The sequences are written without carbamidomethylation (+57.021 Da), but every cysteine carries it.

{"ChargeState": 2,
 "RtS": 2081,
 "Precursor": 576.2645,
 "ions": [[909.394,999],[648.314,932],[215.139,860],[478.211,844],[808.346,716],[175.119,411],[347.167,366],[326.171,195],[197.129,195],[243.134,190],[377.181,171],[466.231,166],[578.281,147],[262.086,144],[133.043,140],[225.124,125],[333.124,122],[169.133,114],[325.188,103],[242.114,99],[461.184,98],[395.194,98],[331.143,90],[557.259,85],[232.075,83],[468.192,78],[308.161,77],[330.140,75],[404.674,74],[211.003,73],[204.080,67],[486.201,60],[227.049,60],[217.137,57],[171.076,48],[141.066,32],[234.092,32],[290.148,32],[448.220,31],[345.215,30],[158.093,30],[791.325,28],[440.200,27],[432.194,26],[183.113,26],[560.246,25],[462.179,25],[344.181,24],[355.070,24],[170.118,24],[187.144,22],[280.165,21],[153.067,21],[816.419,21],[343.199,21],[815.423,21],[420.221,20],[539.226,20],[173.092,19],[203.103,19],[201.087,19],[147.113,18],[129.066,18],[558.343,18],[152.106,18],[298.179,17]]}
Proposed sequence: ELTCAVMGDR
Probability: 99%
Modifications: only the fixed ones | Calculated mass: 1150.5111 Da | Mass error: +2.9 ppm | Intensity explained: 76% | Bonds covered: 7 of 9 | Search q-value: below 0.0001 | Protein: D-alanine--D-alanine ligase (ddlB, Q57C81) | Organism: Brucella abortus | Observed mass: 1150.514 Da
Assigned peaks: 133.043 immonium C(cam), 158.093 y(1)-NH3+, 175.119 y(1)+, 204.080 internal CA-CO, 215.139 a(2)+, 225.124 b(2)-H2O+, 232.075 internal CA, 234.092 internal TC-CO, 243.134 b(2)+, 262.086 internal TC, 290.148 y(2)+, 326.171 b(3)-H2O+, 330.140 y(3)-NH3+, 331.143 internal CAV, 333.124 internal TCA, 344.181 b(3)+, 347.167 y(3)+, 404.674 y(7)++, 432.194 internal TCAV, 461.184 y(4)-NH3+, 478.211 y(4)+, 486.201 b(4)-H2O+, 560.246 y(5)-NH3+, 648.314 y(6)+, 791.325 y(7)-NH3+, 808.346 y(7)+, 909.394 y(8)+

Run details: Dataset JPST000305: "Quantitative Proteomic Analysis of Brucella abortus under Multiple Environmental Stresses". Taxonomy: Brucella abortus. The sample: strain: 104-M; material: cells. Digested with trypsin. Note that the instrument was Q Exactive.